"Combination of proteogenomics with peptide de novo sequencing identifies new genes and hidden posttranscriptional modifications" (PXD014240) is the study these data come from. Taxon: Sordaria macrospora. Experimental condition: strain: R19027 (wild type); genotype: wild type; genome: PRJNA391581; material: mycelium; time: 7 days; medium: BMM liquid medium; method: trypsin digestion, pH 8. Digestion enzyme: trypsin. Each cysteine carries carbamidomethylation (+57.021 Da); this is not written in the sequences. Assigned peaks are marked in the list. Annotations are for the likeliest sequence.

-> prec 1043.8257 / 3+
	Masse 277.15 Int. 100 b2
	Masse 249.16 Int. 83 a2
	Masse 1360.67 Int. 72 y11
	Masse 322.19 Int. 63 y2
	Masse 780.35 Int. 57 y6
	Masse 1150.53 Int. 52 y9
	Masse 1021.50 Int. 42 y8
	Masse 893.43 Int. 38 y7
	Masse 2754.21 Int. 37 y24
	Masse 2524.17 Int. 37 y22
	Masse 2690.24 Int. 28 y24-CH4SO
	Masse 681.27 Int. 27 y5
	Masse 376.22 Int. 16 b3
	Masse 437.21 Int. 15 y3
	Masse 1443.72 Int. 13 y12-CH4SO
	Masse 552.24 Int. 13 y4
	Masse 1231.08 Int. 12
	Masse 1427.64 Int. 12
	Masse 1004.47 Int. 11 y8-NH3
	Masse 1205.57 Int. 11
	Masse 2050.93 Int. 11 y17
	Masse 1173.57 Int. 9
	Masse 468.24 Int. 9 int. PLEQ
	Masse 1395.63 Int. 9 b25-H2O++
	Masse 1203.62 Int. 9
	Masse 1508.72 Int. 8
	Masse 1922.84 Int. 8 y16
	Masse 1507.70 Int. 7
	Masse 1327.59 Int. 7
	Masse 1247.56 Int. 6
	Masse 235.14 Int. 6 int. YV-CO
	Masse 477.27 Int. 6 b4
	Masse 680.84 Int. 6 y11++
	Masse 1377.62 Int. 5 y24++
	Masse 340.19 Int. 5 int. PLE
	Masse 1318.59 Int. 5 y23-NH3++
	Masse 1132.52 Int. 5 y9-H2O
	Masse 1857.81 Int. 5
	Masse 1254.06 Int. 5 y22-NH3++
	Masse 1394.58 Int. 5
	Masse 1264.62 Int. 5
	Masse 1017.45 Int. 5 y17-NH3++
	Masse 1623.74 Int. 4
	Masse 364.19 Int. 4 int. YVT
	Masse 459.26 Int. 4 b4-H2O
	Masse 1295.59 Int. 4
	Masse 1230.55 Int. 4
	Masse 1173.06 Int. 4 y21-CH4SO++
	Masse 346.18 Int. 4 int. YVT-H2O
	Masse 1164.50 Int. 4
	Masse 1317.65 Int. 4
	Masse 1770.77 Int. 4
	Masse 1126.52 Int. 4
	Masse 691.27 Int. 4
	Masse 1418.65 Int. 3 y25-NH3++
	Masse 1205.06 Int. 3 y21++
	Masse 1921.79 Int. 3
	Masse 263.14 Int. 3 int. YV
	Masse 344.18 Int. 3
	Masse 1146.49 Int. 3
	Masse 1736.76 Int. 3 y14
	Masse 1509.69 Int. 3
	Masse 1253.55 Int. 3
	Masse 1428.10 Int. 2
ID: IYVTEN[+0.9840]GTSLKGENDM[+15.9949]PLEQIVEDDFR
ID confidence: likely, 75%
Runners-up: none close
Measured neutral mass: 3128.455 Da